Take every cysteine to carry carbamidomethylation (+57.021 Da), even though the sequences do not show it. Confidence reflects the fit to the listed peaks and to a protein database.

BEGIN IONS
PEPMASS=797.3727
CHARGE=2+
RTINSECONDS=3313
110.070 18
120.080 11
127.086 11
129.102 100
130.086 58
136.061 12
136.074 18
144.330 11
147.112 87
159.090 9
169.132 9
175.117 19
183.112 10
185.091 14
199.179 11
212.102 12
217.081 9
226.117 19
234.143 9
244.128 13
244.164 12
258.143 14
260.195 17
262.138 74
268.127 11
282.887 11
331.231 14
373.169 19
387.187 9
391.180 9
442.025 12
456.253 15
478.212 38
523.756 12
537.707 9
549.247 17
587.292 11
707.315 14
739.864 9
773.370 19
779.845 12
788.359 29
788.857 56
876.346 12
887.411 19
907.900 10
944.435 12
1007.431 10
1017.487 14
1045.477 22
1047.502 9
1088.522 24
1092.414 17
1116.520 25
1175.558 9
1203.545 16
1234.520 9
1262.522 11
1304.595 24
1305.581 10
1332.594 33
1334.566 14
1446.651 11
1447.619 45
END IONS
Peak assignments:
ion	m/z
y1+	147.112
y2+	262.138
y3+	391.180
y4+	478.212
y5+	549.247
y7+	707.315
y9+	1007.431
b4+	456.253
b5+	587.292
b6+	773.370
b7+	887.411
b8+	944.435
b9+	1045.477
b10+	1116.520
b11+	1203.545
b12+	1332.594
b13+	1447.619
y1-H2O+	129.102
y1-NH3+	130.086
y2-H2O+	244.128
y3-H2O+	373.169
a9+	1017.487
a10+	1088.522
a11+	1175.558
a12+	1304.595
p-H2O++	788.359
p-NH3++	788.857
internal-SE	217.081
imm W	159.090
Candidate peptides:
  RLGEMWNGTASEDK (0.99)
Mods: none; Theoretical neutral mass: 1592.7253 Da; Matched intensity: 66%; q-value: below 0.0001; Protein: High mobility group-T protein-like (LOC115594324, A0A671YGC2); Residues: 127-140; Residues whose order the peaks leave open: R1-E4

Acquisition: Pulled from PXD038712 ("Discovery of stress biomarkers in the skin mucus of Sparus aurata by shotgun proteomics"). The analysed material came from Sparus aurata. Recorded for this sample: material: skin mucus; treatment: hypoxia. Protease for the digest: trypsin. The mass spectrometer was Q Exactive.